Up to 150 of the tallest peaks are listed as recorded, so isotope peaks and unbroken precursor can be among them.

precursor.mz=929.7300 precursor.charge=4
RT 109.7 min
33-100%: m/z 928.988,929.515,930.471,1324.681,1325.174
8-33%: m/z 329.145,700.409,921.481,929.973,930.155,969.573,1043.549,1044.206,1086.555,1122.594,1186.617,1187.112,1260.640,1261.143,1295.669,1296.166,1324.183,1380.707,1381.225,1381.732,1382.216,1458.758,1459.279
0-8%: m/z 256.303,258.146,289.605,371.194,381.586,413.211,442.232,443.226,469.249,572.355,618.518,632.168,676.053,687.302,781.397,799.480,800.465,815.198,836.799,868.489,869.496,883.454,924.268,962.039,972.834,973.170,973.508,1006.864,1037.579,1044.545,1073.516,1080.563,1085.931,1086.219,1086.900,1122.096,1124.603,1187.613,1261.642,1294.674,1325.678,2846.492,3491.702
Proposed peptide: AQELQQTGVLGAFESSFWHMQEKLGIVQGIVGAR isolated at M+1
Chance of being right: 80%
Alternative assignments: AQELQ[+0.9840]QTGVLGAFESSFWHMQEKLGIVQGIVGAR (prob. 5%); AQELQQ[+0.9840]TGVLGAFESSFWHMQEKLGIVQGIVGAR (prob. 5%)
From protein: Laminin subunit beta-2 (LAMB2, P55268)
Residues: 1215-1248
Protein's organism: Homo sapiens
Measured neutral mass: 3714.891 Da (M+1 peak)
Peak labels for the leading candidate:
| m/z | ion |
|---|---|
| 258.146 | internal TGV |
| 329.145 | b3 |
| 371.194 | internal QEL |
| 442.232 | b4 |
| 572.355 | y6 |
| 700.409 | y7 |
| 781.397 | b7-H2O |
| 799.480 | y8 |
| 868.489 | y16++ |
| 1122.096 | y20++ |
| 1122.594 | y20++ 13C |
| 1186.617 | y21++ |
| 1187.112 | y21++ 13C |
| 1187.613 | y21++ 13C2 |
| 1295.669 | y23++ |
| 1296.166 | y23++ 13C |
| 1324.183 | y24++ |
| 1324.681 | y24++ 13C |
| 1325.174 | y24++ 13C2 |
| 1325.678 | y24++ 13C3 |
| 1380.707 | y25++ |
| 1458.758 | y27++ |

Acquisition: Taxon: Homo sapiens. The sample: material: lung tissue; clinical group: adjacent non-malignant lung tissue; method: nanoLC-MS/MS, Q Exactive Plus, data-dependent, label-free. Digestion of the proteins employed trypsin. Which fragmentation method? HCD.